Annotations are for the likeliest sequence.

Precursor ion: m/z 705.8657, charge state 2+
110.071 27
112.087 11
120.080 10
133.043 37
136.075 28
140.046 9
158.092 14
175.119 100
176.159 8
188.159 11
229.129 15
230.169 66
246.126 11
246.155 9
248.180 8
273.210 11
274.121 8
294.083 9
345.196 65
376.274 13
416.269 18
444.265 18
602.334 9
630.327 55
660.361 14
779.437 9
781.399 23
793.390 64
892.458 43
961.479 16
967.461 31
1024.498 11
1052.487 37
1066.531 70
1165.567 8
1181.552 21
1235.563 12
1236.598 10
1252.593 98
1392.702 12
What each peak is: imm(R-17) = 112.087 | imm(C(cam)) = 133.043 | imm(Y) = 136.075 | y_1-17 = 158.092 | y_1 = 175.119 | y_2-17 = 229.129 | whole tag = 230.169 | int. C[Carbamidomethyl]I-28 = 246.126 | y_2 = 246.155 | int. C[Carbamidomethyl]I = 274.121 | b_1 = 345.196 | a_2 = 416.269 | b_2 = 444.265 | a_4 = 602.334 | b_4 = 630.327 | y_6 = 781.399 | b_5 = 793.390 | b_6 = 892.458 | y_8 = 967.461 | a_7 = 1024.498 | b_7 = 1052.487 | y_9 = 1066.531 | b_8 = 1165.567 | b_9 = 1236.598
Match: [TMT6plex]-DVGEYVC[Carbamidomethyl]IAR, high
Elemental formula: C58[13C]4H100N15[15N]O19S
Precursor mass error: -0.5 ppm
Bond coverage: 8 of 9
Neutral mass: 1409.717 Da
Residues the ladder does not order: G3-E4

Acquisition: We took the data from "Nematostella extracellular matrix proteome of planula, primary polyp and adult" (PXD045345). Taxonomy: Nematostella vectensis. Conditions of this sample: material: decellularized mesoglea (extracellular matrix). The proteins underwent trypsin digestion. Source instrument: Q Exactive.